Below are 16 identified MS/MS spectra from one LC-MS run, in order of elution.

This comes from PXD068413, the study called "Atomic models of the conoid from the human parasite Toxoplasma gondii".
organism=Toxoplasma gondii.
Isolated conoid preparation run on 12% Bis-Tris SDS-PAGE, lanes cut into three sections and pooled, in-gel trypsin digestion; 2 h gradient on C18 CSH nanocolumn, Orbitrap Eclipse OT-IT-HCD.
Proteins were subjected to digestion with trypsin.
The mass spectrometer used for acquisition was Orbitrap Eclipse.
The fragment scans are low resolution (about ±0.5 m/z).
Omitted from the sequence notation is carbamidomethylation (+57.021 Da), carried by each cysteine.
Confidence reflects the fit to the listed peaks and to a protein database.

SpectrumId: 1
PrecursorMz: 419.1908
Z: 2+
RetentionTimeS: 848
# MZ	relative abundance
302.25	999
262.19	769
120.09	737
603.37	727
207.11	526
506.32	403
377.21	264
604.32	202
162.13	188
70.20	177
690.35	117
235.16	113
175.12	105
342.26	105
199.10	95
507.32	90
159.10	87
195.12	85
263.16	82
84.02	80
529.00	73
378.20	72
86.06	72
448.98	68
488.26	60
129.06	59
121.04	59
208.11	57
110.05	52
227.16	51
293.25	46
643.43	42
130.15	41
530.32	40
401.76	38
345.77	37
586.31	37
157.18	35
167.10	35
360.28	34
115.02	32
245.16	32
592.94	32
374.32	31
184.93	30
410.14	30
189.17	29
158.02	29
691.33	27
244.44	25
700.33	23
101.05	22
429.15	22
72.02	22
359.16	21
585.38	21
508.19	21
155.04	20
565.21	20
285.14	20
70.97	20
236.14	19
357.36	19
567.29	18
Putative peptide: FSPEDSR
Certainty: 99%
Competing matches: nothing close
Elemental formula: C35H52N10O14
Peak identities:
  70.20 immonium P
  157.18 y_1-H2O
  175.12 y_1
  207.11 a_2
  235.16 b_2
  262.19 y_2
  302.25 y_5++
  360.28 y_3-NH3
  377.21 y_3
  378.20 y_3 iso1
  488.26 y_4-H2O
  506.32 y_4
  507.32 y_4 iso1
  585.38 y_5-H2O
  586.31 y_5-NH3
  603.37 y_5
  604.32 y_5 iso1
  690.35 y_6
  691.33 y_6 iso1

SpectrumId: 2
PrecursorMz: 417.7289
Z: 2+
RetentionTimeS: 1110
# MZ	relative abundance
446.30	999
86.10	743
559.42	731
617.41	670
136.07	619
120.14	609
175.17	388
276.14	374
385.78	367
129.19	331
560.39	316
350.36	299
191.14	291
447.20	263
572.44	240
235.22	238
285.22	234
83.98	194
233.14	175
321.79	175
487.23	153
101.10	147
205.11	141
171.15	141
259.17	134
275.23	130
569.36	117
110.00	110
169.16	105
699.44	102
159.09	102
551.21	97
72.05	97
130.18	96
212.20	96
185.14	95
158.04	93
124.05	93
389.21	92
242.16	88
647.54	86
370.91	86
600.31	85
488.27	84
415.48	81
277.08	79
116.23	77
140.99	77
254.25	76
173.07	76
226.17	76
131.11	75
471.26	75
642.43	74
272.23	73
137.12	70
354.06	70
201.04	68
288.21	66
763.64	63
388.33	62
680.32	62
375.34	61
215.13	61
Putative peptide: AGM(ox)IGLTR
Certainty: 99%
Competing matches: nothing close
Elemental formula: C34H63N11O11S
Peak identities:
  86.10 immonium L/I
  101.10 a_2
  129.19 b_2
  175.17 y_1
  259.17 y_2-NH3 or b_3-NH3
  276.14 b_3 or y_2
  389.21 b_4 or y_3
  446.30 y_4
  447.20 y_4 iso1
  559.42 y_5
  560.39 y_5 iso1
  642.43 b_7-H2O

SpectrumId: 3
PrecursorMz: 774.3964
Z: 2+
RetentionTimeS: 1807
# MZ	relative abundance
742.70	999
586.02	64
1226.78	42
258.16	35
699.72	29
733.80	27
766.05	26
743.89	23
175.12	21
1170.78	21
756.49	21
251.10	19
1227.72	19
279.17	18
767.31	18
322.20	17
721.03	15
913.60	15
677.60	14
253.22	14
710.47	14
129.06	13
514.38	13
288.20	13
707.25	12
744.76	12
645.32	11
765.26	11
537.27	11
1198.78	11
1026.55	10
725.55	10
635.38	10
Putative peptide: LRDENATLLAEM(ox)R
Certainty: 90%
Competing matches: nothing close
Elemental formula: C63H110N20O23S
Peak identities:
  175.12 y_1
  514.38 b_4
  635.38 y_5
  913.60 b_8
  1226.78 b_11
  1227.72 b_11 iso1

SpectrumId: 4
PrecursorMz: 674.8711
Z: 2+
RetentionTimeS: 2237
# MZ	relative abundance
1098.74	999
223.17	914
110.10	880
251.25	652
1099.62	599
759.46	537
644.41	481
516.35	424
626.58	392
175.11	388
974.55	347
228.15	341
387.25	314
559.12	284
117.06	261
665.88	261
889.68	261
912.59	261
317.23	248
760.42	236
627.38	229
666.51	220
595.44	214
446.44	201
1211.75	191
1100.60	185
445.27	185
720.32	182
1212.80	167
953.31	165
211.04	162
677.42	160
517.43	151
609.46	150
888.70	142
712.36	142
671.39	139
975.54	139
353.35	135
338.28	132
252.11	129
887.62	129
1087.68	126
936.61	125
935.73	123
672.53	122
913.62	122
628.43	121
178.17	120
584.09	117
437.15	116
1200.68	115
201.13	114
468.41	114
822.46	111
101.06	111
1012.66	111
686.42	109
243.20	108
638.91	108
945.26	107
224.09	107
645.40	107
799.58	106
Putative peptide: HLSVLQNAVPDR
Certainty: 99%
Competing matches: nothing close
Elemental formula: C58H97N19O18
Peak identities:
  175.11 y_1
  223.17 a_2
  251.25 b_2
  338.28 b_3
  387.25 y_3
  665.88 precursor-H2O++
  671.39 y_6
  799.58 y_7
  912.59 y_8
  913.62 y_8 iso1
  1098.74 y_10
  1099.62 y_10 iso1
  1211.75 y_11
  1212.80 y_11 iso1

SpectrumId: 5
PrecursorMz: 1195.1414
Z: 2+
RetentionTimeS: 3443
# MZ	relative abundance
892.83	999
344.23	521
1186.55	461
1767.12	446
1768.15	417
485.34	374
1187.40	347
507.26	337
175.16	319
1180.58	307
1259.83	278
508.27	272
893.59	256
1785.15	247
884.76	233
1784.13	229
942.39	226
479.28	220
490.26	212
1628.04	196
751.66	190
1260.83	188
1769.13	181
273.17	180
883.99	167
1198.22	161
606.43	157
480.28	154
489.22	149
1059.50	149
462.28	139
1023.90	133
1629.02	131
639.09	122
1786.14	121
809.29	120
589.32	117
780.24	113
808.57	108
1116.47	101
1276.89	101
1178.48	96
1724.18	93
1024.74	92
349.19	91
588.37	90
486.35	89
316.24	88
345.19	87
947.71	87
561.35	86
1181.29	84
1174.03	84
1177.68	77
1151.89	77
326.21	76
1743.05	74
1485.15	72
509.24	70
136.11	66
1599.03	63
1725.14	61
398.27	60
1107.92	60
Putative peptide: SANAYVPAGGPGAPAGSPLLRPAAAR
Certainty: 90%
Competing matches: nothing close
Elemental formula: C105H169N33O31
Peak identities:
  136.11 immonium Y
  175.16 y_1
  273.17 b_3
  316.24 a_4
  326.21 b_4-H2O
  344.23 b_4
  479.28 a_5
  485.34 y_5
  486.35 y_5 iso1
  489.22 b_5-H2O
  490.26 b_5-NH3
  507.26 b_5
  588.37 b_6-H2O
  589.32 b_6-NH3
  606.43 b_6
  639.09 y_13++
  751.66 y_16++
  780.24 y_17++
  808.57 y_18++
  892.83 y_20++
  942.39 y_21++
  947.71 y_9-NH3
  1023.90 y_22++
  1116.47 y_24++
  1151.89 y_25++
  1186.55 precursor-H2O++
  1259.83 y_13-NH3
  1260.83 y_13-NH3 iso1
  1276.89 y_13
  1599.03 y_18-NH3
  1784.13 y_20
  1785.15 y_20 iso1

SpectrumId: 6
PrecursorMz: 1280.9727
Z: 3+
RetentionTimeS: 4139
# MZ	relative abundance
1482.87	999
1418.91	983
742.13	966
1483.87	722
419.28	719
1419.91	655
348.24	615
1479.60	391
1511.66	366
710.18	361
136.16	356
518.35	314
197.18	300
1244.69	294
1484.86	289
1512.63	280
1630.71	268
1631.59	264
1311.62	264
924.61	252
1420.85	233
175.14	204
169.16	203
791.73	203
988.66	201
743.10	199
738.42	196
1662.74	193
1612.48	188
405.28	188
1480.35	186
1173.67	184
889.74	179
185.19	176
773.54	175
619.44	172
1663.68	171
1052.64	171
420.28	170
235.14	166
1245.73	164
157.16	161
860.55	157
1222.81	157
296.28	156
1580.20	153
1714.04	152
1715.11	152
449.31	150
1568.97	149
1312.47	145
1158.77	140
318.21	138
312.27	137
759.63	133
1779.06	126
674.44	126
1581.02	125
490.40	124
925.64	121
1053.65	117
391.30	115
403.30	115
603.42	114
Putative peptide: AIYAVTSNPSTDTRDTAVEAPVVPYGLQSVAAM(ox)HHR
Certainty: 99%
Competing matches: nothing close
Elemental formula: C166H262N48O55S
Peak identities:
  136.16 immonium Y
  157.16 a_2 or y_1-H2O
  175.14 y_1
  185.19 b_2
  312.27 y_2
  348.24 b_3
  391.30 a_4
  419.28 b_4
  420.28 b_4 iso1
  449.31 y_3
  518.35 b_5
  619.44 b_6
  738.42 y_6
  742.13 y_13++
  791.73 y_14++
  889.74 y_16++
  924.61 y_8
  925.64 y_8 iso1
  1052.64 y_9
  1053.65 y_9 iso1
  1173.67 y_22-H2O++
  1311.62 y_24++
  1418.91 y_26++
  1482.87 y_13
  1483.87 y_13 iso1
  1511.66 y_28++
  1662.74 y_31++

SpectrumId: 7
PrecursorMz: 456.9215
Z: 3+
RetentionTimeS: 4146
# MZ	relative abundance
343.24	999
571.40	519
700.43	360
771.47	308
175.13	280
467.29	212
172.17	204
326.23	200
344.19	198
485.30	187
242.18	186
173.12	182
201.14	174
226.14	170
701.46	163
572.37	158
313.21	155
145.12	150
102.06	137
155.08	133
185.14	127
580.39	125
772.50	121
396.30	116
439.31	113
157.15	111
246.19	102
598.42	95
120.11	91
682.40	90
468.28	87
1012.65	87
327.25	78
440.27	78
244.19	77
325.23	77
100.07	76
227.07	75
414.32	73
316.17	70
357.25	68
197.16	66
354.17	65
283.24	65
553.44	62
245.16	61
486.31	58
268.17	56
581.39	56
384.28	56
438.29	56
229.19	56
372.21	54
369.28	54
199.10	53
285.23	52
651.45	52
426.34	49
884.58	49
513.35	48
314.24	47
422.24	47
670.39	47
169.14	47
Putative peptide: ATALGALAEDIPAR
Certainty: 99%
Competing matches: nothing close
Elemental formula: C59H101N17O20
Peak identities:
  145.12 a_2
  155.08 b_2-H2O
  157.15 y_1-H2O
  172.17 y_3++
  175.13 y_1
  226.14 b_3-H2O
  244.19 b_3
  246.19 y_2
  325.23 y_3-H2O
  326.23 y_3-NH3 or b_8-H2O++
  343.24 y_3
  357.25 b_4
  396.30 b_5-H2O
  414.32 b_5
  438.29 y_4-H2O
  439.31 y_4-NH3
  467.29 b_6-H2O
  468.28 b_6-H2O iso1
  485.30 b_6
  486.31 b_6 iso1
  571.40 y_5
  572.37 y_5 iso1
  580.39 b_7-H2O
  581.39 b_7-H2O iso1
  598.42 b_7
  651.45 b_8-H2O
  682.40 y_6-H2O
  700.43 y_6
  701.46 y_6 iso1
  771.47 y_7
  772.50 y_7 iso1
  884.58 y_8
  1012.65 y_10

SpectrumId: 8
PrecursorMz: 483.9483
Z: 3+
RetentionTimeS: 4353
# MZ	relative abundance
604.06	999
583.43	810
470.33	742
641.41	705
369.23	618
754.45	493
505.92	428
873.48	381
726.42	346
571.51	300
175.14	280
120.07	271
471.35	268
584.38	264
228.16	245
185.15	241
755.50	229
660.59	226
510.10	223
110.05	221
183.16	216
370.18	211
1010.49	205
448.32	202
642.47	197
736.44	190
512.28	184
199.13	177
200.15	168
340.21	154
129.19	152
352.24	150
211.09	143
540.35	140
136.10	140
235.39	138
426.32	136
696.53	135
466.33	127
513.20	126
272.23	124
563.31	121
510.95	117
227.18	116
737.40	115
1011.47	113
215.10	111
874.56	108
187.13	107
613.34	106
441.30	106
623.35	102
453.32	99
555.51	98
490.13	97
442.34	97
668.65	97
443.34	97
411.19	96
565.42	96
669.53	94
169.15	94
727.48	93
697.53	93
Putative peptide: TPIEAEIIITPPR
Certainty: 99%
Competing matches: nothing close
Elemental formula: C66H112N16O20
Peak identities:
  175.14 y_1
  185.15 y_3++
  199.13 b_2
  272.23 y_2
  352.24 y_3-NH3
  369.23 y_3
  370.18 y_3 iso1
  441.30 b_4
  453.32 y_4-NH3
  470.33 y_4
  471.35 y_4 iso1
  512.28 b_5
  565.42 y_5-H2O
  583.43 y_5
  584.38 y_5 iso1
  623.35 b_6-H2O
  641.41 b_6
  642.47 b_6 iso1
  696.53 y_6
  736.44 b_7-H2O
  737.40 b_7-H2O iso1
  754.45 b_7
  755.50 b_7 iso1

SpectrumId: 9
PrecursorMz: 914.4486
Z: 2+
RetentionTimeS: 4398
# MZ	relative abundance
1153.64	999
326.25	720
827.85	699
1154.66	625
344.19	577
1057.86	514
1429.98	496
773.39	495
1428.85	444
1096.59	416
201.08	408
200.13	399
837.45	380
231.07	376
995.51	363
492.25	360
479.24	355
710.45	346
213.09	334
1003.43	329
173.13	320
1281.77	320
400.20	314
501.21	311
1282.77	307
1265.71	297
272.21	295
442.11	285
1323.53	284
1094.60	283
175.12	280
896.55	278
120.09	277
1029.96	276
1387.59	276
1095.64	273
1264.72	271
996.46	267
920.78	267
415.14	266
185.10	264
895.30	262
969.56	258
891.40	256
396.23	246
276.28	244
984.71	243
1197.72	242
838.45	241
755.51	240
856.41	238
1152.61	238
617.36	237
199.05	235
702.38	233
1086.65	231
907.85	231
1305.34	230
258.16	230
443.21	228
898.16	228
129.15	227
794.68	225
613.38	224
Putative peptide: SLAQFQGTGDIFASETR
Certainty: 99%
Competing matches: nothing close
Elemental formula: C79H122N22O28
Peak identities:
  120.09 immonium F
  173.13 a_2
  175.12 y_1
  201.08 b_2
  258.16 y_2-H2O
  272.21 b_3
  276.28 y_2
  400.20 b_4
  492.25 y_4
  710.45 y_6
  995.51 y_9
  996.46 y_9 iso1
  1096.59 y_10
  1153.64 y_11
  1154.66 y_11 iso1
  1264.72 y_12-NH3
  1265.71 b_12
  1281.77 y_12
  1282.77 y_12 iso1
  1428.85 y_13
  1429.98 y_13 iso1

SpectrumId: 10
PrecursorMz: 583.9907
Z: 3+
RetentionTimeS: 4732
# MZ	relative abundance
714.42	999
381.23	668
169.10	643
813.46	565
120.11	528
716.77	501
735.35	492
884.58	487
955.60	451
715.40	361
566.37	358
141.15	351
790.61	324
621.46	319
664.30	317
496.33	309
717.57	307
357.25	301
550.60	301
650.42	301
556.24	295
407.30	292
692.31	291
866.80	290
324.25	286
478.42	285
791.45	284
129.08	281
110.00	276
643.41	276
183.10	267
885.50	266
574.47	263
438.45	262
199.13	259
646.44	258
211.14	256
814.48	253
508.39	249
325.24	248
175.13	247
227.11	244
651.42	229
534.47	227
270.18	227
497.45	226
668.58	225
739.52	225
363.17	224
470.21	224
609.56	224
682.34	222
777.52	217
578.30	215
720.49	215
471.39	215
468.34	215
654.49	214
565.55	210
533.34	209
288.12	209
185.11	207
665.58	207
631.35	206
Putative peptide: APLLLSSIAAVAM(ox)DPHK
Certainty: 99%
Competing matches: nothing close
Elemental formula: C78H132N20O23S
Peak identities:
  110.00 immonium H
  141.15 a_2
  169.10 b_2
  357.25 y_10+++
  381.23 y_3
  407.30 y_7++
  478.42 y_9++ or y_4-H2O
  496.33 y_4
  508.39 b_5
  643.41 y_5
  682.34 b_7
  714.42 y_6
  715.40 y_6 iso1
  735.35 y_14++
  777.52 b_8-H2O
  813.46 y_7
  814.48 y_7 iso1
  866.80 b_9
  884.58 y_8
  885.50 y_8 iso1
  955.60 y_9

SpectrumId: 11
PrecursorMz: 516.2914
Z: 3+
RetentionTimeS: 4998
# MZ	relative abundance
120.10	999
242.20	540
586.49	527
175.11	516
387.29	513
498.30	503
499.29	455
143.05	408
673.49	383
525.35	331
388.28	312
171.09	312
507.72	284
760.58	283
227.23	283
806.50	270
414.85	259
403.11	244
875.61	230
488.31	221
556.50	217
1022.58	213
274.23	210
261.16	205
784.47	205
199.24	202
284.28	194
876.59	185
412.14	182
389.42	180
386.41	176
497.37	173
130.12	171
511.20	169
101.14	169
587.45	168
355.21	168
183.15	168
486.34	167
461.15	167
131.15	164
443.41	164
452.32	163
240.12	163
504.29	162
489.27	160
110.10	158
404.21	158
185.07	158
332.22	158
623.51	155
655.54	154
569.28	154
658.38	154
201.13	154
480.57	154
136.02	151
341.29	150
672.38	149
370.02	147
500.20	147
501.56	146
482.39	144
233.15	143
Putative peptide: AVLQLFDSSAQLVR
Certainty: 99%
Competing matches: nothing close
Elemental formula: C69H115N19O21
Peak identities:
  120.10 immonium F
  143.05 a_2
  171.09 b_2
  175.11 y_1
  274.23 y_2
  284.28 b_3
  387.29 y_3
  412.14 b_4
  497.37 y_4-H2O or a_5
  498.30 y_4-NH3
  525.35 b_5
  586.49 y_5
  587.45 y_5 iso1
  672.38 b_6
  673.49 y_6
  760.58 y_7
  875.61 y_8
  1022.58 y_9

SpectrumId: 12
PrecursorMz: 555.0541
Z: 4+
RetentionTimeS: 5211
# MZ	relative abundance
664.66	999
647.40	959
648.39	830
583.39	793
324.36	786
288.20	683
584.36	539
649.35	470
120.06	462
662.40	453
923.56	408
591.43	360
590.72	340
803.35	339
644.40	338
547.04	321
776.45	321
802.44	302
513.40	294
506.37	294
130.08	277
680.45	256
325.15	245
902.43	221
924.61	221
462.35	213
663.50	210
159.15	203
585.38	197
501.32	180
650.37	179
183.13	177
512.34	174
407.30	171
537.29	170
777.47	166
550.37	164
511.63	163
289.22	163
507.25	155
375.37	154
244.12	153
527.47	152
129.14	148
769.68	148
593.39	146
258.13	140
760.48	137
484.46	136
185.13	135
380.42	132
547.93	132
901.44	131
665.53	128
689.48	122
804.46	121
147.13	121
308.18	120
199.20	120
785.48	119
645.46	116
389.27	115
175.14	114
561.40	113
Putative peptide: AVHVVSSPLFSAVFSKLEGDK
Certainty: 99%
Competing matches: nothing close
Elemental formula: C102H161N25O30
Peak identities:
  120.06 immonium F
  129.14 y_1-H2O
  147.13 y_1
  308.18 b_3
  407.30 b_4
  462.35 y_8++
  506.37 b_5
  561.40 y_5
  590.72 y_11++ or b_17+++
  593.39 b_6
  662.40 b_7-H2O
  663.50 b_7-H2O iso1
  664.66 y_12++
  680.45 b_7
  689.48 y_6
  769.68 y_14++
  776.45 y_7
  923.56 y_8
  924.61 y_8 iso1

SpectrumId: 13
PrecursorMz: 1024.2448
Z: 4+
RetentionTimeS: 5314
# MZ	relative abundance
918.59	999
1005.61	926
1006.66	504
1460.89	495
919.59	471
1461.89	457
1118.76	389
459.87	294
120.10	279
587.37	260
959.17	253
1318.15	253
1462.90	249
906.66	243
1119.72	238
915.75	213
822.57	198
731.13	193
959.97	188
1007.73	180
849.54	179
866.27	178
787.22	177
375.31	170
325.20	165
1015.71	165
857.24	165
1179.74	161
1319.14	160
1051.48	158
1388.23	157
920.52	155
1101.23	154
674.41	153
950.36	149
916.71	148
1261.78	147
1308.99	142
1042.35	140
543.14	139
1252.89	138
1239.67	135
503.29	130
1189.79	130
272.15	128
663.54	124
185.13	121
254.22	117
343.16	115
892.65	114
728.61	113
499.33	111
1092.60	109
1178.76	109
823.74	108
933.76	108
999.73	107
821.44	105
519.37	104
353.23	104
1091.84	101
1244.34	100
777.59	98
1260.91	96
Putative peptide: SARPSPGPVSCQTSCASVSPSVSSFLPSSAISPFSPDISR
Certainty: 90%
Competing matches: nothing close
Elemental formula: C174H277N49O61S2
Peak identities:
  120.10 immonium F
  375.31 y_3
  459.87 y_8++ or b_10-H2O++
  499.33 b_5
  587.37 y_5
  663.54 b_13++
  674.41 y_6
  731.13 y_14++
  821.44 y_7
  822.57 b_16++
  849.54 b_9
  866.27 b_17++
  915.75 b_18++
  918.59 y_8
  919.59 y_8 iso1
  959.17 b_19++
  1005.61 y_9
  1006.66 y_9 iso1
  1091.84 b_22-H2O++
  1118.76 y_10
  1119.72 y_10 iso1
  1178.76 b_24-H2O++
  1189.79 y_11
  1261.78 y_25++
  1460.89 y_14
  1461.89 y_14 iso1

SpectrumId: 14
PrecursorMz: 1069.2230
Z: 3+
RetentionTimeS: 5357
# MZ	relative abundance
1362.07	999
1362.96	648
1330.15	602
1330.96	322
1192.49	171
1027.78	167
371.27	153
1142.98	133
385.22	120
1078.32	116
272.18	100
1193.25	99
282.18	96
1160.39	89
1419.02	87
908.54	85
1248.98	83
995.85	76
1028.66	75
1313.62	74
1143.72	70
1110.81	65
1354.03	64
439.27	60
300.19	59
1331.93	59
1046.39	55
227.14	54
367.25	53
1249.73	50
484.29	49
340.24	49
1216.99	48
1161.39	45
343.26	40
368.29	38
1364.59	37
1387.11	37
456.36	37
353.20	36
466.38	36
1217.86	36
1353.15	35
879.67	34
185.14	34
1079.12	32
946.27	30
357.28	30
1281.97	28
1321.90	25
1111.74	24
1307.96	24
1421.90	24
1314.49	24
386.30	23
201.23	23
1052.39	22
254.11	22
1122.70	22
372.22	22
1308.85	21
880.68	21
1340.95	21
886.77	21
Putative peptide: VSLALPEIVETPQAAEETLRGPGGM(ox)SGPLGGR
Certainty: 90%
Competing matches: nothing close
Elemental formula: C137H229N39O47S
Peak identities:
  272.18 a_3 or y_3-NH3
  282.18 b_3-H2O
  300.19 b_3
  353.20 b_4-H2O
  371.27 b_4
  372.22 b_4 iso1
  385.22 y_4-NH3
  386.30 y_4-NH3 iso1
  466.38 b_5-H2O
  484.29 b_5
  879.67 y_18++
  908.54 y_27+++
  1027.78 y_21++
  1078.32 y_22++
  1142.98 y_23++ or b_22-H2O++
  1192.49 y_24++
  1248.98 y_25++
  1249.73 b_12
  1362.07 y_27++

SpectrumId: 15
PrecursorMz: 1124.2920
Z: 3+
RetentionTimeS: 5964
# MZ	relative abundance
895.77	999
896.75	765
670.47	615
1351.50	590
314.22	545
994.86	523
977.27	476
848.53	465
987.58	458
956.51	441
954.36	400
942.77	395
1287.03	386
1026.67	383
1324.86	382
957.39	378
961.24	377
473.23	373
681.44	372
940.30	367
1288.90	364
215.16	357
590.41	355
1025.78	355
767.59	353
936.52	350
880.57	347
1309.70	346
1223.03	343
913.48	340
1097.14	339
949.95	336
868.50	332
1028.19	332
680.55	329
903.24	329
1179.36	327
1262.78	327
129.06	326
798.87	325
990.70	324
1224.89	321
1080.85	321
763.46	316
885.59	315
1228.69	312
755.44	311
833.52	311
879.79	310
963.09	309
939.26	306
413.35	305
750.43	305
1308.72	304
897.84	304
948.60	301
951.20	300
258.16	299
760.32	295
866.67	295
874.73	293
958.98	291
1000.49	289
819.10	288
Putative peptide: DVVVEKPLEAVEILQEEEVVEVPKPVVVEK
Certainty: 99%
Competing matches: nothing close
Elemental formula: C153H256N34O50
Peak identities:
  215.16 b_2
  258.16 y_2-H2O
  314.22 b_3
  413.35 b_4
  590.41 b_11++
  670.47 y_6 or b_6
  767.59 b_7
  880.57 b_8
  895.77 y_8
  961.24 b_17++
  1025.78 b_18++
  1308.72 b_12
  1351.50 y_24++ or b_24++

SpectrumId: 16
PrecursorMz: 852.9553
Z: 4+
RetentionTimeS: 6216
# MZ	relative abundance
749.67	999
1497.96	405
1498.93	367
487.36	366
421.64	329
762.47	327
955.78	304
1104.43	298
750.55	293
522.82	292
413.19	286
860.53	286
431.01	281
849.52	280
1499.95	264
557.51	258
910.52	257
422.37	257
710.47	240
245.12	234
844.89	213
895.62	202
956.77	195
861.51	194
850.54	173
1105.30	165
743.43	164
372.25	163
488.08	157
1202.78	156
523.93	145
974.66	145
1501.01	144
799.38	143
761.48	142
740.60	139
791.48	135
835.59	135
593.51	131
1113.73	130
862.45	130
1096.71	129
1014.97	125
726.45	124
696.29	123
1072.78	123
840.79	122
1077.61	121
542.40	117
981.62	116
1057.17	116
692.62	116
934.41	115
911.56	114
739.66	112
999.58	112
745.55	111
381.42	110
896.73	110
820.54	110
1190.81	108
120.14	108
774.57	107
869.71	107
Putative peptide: HPSAPALSVLASAPSLPM(ox)PAPPLLEVSPFQSGAR
Certainty: 90%
Competing matches: nothing close
Elemental formula: C154H246N40O45S
Peak identities:
  120.14 immonium F
  372.25 y_4-H2O
  381.42 b_8++
  431.01 b_9++
  487.36 b_10++
  522.82 b_11++
  743.43 b_8-H2O
  749.67 y_14++
  761.48 b_8
  762.47 y_7
  799.38 b_17++
  849.52 y_8
  850.54 y_8 iso1
  860.53 b_9
  861.51 b_9 iso1
  955.78 y_18++
  1077.61 y_10
  1104.43 y_21++
  1113.73 b_12-H2O
  1190.81 y_11
  1202.78 b_13
  1497.96 y_14
  1498.93 y_14 iso1